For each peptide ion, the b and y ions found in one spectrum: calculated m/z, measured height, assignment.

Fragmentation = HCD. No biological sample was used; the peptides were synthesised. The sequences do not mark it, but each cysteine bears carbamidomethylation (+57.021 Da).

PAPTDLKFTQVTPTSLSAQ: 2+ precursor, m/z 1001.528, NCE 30
147.0764,999 y1
169.0972,290 b2
218.1135,350 y2
266.1499,30 b3
305.1456,250 y3
367.1976,70 b4
418.2296,150 y4
482.2245,210 b5
486.2635,190 b9^2
505.2617,120 y5
595.3086,230 b6
606.3093,40 y6
650.3508,110 b12^2
698.8772,30 b13^2
703.3621,879 y7
704.3776,290 y13^2
723.4036,190 b7
749.4010,80 b14^2
792.9171,50 b15^2
804.4098,350 y8
849.4590,40 b16^2
870.4720,170 b8
892.9751,30 b17^2
903.4782,40 y9
917.4833,50 y17^2
928.4937,30 b18^2
971.5197,120 b9
1099.5782,170 b10
1132.5845,190 y11
1198.6466,340 b11
1299.6943,529 b12
1407.7478,30 y13
1497.7948,50 b14
1520.8319,40 y14
1584.8268,30 b15
1697.9109,30 b16

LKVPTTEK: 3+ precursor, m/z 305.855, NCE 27
147.1128,639 y1
189.1052,60 y3^2
242.1863,450 b2
270.1812,40 b5^2
276.1554,310 y2
288.1554,250 y5^2
341.2547,529 b3
377.2031,999 y3
401.7371,140 y7^2
438.3075,70 b4
478.2508,410 y4
575.3035,999 y5
674.3719,120 y6

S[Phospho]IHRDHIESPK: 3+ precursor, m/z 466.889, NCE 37
147.1128,380 y1
244.1656,999 y2
331.1976,330 y3
413.6714,60 b6^2
460.2402,240 y4
470.2135,40 b7^2
491.2592,120 y8^2
559.7887,280 y9^2
573.3243,160 y5

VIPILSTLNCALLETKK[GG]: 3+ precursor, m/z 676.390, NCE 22
213.1598,184 b2
261.1557,23 y1
310.2125,11 b3
366.7162,11 y5^2
389.2507,11 y2
490.2984,23 y3
536.3807,11 b5
538.7921,11 y8^2
619.3409,115 y4
732.4250,115 y5
746.3954,46 y12^2
802.9374,46 y13^2
845.5091,34 y6
859.4795,11 y14^2
908.0059,999 y15^2
916.5462,11 y7

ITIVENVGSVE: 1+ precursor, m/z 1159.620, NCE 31
215.1390,453 b2
247.1288,156 y2
328.2231,437 b3
391.1823,203 y4
427.2915,593 b4
490.2508,234 y5
556.3341,453 b5
604.2937,109 y6
670.3770,671 b6
769.4454,999 b7
826.4669,140 b8

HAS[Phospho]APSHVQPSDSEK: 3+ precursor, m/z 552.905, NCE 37
147.1128,460 y1
209.1033,559 b2
276.1554,70 y2
331.6532,30 y6^2
363.1874,380 y3
384.6449,609 b7^2
434.1791,90 b8^2
447.1388,100 b4
478.2144,80 y4
498.2084,240 b9^2
513.7462,70 y9^2
565.2464,130 y5
605.7886,110 y11^2
631.2236,150 b6
641.3071,30 y12^2
647.7642,30 b12^2
662.2991,999 y6
768.2825,70 b7
790.3577,110 y7
889.4261,190 y8
995.4095,60 b9
1026.4851,60 y9
1113.5171,40 y10

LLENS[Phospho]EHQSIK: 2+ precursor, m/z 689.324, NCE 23
147.1128,749 y1
227.1754,929 b2
347.2289,769 y3
356.2180,539 b3
475.2875,609 y4
511.7188,410 y8^2
576.2401,689 y9^2
612.3464,579 y5
632.7821,999 y10^2
903.3608,480 b7
1022.4302,709 y8
1031.4193,569 b8
1151.4729,430 y9
1231.5354,619 b10

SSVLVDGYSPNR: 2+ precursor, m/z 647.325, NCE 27
175.0713,53 b2
175.1190,13 y1
274.1397,586 b3
386.2146,146 y3
387.2238,506 b4
454.2170,13 y8^2
473.2467,253 y4
486.2922,120 b5
510.7591,40 y9^2
560.2933,27 y10^2
601.3192,13 b6
636.3100,93 y5
693.3315,426 y6
808.3584,999 y7
907.4268,613 y8
908.4360,226 b9
1020.5109,280 y9
1119.5793,27 y10

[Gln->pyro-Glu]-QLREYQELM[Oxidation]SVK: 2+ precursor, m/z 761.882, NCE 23
147.1128,999 y1
246.1812,420 y2
333.2133,629 y3
381.2245,150 b3
401.1981,70 b6^2
465.7194,230 b7^2
480.2487,330 y4
510.2671,90 b4
522.2615,450 b8^2
593.3327,470 y5
595.7792,679 b9^2
639.2952,140 b10^2
673.3304,180 b5
722.3753,220 y6
801.3890,360 b6
850.4339,120 y7
930.4316,969 b7
1013.4972,90 y8
1043.5156,719 b8
1142.5398,70 y9
1190.5510,290 b9
1277.5830,320 b10
1376.6515,649 b11

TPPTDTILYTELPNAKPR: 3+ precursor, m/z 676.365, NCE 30
199.1077,320 b2
272.1717,110 y2
296.1605,40 b3
341.7034,350 y6^2
398.2454,120 y7^2
400.2667,50 y3
471.3038,40 y4
512.2351,40 b5
513.2905,30 y9^2
585.3467,70 y5
594.8222,50 y10^2
651.3643,60 y11^2
682.3995,999 y6
707.9062,30 y12^2
726.3668,80 b7
758.4301,30 y13^2
795.4835,170 y7
815.9436,50 y14^2
839.4509,110 b8
866.4674,80 y15^2
914.9938,709 y16^2
924.5261,140 y8
963.5202,30 y17^2
1002.5142,60 b9
1025.5739,220 y9
1188.6372,180 y10
1232.6045,30 b11
1301.7212,120 y11